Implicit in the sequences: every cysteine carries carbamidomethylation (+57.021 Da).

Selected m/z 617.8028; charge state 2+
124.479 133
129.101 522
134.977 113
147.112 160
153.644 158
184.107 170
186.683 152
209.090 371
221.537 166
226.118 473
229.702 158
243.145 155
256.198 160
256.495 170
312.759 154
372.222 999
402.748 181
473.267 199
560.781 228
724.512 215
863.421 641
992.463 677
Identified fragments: y1-18 (129.101), y1 (147.112), b2-17 (226.118), b2 (243.145), y3 (372.222), y4 (473.267), y9^2 (560.781), y7 (863.421), y8 (992.463)
Candidates: {"NKESW[Oxidation]TTPQK": "70%"}
Neutral mass: 1233.591 Da

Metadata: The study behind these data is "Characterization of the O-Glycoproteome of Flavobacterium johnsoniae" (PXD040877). Sample origin: Flavobacterium johnsoniae UW101. Conditions of this sample: strain: UW101; material: soluble fraction; extract: SDS-PAGE gel bands, trypsin digest. The digestion used trypsin. Instrument: Orbitrap Fusion Lumos.